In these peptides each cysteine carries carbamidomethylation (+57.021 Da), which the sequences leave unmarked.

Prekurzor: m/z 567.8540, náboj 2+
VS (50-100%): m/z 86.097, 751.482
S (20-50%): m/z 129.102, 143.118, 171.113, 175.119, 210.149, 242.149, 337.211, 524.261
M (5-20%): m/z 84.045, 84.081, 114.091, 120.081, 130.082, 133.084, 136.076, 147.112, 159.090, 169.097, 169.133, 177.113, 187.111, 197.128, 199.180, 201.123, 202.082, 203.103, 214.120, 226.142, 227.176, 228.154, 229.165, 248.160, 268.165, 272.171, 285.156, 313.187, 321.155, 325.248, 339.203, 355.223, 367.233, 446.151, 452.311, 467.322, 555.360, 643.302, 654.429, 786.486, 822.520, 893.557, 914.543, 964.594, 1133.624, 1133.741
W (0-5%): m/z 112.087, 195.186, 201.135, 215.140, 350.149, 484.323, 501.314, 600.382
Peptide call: AVAAAPVAVIPR 99%
Modified residues: none; Elemental formula: C52H91N15O13; Intensity explained: 53%; Protein match: Uncharacterized protein (LOC112274246, A0A2K1IRE2); Location: 469-480; Neutral mass: 1133.693 Da
Identified fragments: 751.482: y7 | 86.097: Imm-L/I | 143.118: a2 | 242.149: b3 | 171.113: b2 | 175.119: y1 | 313.187: b4 | 964.594: y10 | 822.520: y8 | 555.360: y5 | 214.120: int. AAA | 169.133: int. PV-28 | 197.128: int. PV | 893.557: y9 | 268.165: int. APV | 339.203: int. AAPV | 654.429: y6 | 367.233: int. PVAV | 272.171: y2 | 169.097: int. AP | 484.323: y4 | 112.087: Imm-R-17
Likely interfering peptide: IINSDEIQSVVRPTK/3 at m/z 566.99, with 147.112: y1 | 227.176: b2 | 248.160: y2 | 501.314: y4 | 600.382: y5 | 786.486: y7 | 914.543: y8

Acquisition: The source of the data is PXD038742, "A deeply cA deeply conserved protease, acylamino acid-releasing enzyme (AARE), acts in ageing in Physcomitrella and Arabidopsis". The sample: organism: Physcomitrella patens. Protease: trypsin. Spectra were acquired on Q Exactive.